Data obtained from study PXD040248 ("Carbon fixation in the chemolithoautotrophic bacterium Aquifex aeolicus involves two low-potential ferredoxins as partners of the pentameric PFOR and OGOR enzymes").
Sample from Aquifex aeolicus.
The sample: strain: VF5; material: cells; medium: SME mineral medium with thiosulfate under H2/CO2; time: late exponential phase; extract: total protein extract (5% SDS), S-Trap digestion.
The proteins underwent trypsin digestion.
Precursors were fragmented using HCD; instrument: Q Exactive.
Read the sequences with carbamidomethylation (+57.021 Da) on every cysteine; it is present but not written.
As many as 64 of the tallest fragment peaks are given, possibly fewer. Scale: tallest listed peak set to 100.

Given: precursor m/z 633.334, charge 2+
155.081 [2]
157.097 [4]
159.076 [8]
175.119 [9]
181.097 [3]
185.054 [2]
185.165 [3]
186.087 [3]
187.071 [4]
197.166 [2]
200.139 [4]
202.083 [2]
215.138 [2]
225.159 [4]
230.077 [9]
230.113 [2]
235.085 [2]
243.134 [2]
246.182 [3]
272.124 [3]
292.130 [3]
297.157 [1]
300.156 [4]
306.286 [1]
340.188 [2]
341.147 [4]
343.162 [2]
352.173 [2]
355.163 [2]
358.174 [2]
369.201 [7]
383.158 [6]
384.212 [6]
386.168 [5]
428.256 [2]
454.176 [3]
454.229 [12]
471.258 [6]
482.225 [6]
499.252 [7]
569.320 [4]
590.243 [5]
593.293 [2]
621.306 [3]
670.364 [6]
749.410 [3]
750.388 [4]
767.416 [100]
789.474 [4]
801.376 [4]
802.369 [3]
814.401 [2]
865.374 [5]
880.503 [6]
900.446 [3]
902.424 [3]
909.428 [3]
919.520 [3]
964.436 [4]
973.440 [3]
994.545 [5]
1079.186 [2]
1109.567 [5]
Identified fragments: {"157.097": "b2", "175.119": "y1", "202.083": "internal DN-CO", "230.077": "internal DN", "272.124": "b3", "343.162": "internal DNL", "352.173": "y3-NH3", "358.174": "a4", "369.201": "y3", "384.212": "y7 2+", "386.168": "b4", "471.258": "a5", "482.225": "b5-NH3", "499.252": "b5", "569.320": "y5", "670.364": "y6", "749.410": "y7-H2O", "750.388": "y7-NH3", "767.416": "y7", "880.503": "y8", "994.545": "y9", "1109.567": "y10"}
Sequence: GVDNLPTSIGHR
Probability: 0.99
Modified residues: none
Molecular formula: C53H88N18O18
Matched intensity: 60%
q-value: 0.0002
Protein: Cytochrome c peroxidase (cpx, O66533)
Residues: 83-94
Precursor neutral mass: 1264.653 Da
Stretches of unproven order: G1-V2, S8-I9, G10-H11